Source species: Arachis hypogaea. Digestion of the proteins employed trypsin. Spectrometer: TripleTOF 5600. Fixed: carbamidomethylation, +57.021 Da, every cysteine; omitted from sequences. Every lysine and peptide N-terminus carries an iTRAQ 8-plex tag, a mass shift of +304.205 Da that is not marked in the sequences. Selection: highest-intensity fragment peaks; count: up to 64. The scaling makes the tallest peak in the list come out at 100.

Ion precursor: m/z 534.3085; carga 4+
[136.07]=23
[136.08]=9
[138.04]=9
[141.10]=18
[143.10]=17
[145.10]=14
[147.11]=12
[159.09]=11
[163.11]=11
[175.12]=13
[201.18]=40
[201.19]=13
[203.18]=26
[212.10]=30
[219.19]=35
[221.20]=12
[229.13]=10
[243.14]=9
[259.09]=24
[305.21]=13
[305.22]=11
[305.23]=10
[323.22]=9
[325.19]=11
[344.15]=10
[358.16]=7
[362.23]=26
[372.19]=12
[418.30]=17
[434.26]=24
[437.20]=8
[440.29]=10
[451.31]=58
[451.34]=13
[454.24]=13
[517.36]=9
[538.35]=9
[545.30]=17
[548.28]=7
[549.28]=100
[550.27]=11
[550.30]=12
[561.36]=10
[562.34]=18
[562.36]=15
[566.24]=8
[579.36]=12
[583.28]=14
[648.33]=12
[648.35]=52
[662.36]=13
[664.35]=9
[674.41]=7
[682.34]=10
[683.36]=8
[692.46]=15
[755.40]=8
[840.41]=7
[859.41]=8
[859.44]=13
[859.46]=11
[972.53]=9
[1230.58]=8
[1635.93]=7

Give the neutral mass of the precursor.
Take the m/z, subtract 1.00728, multiply what remains by 4, and you get 2133.205 Da.

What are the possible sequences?
EDVPNLEEVIIQK, 0.99

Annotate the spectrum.
EEV internal = 358.16 | b1 = 434.26 | y1 = 451.31 | b2 = 549.28 | y2-17 = 562.36 | b3 = 648.35 | PNLEEV internal = 682.34 | y3 = 692.46 | b5 = 859.44 | b6 = 972.53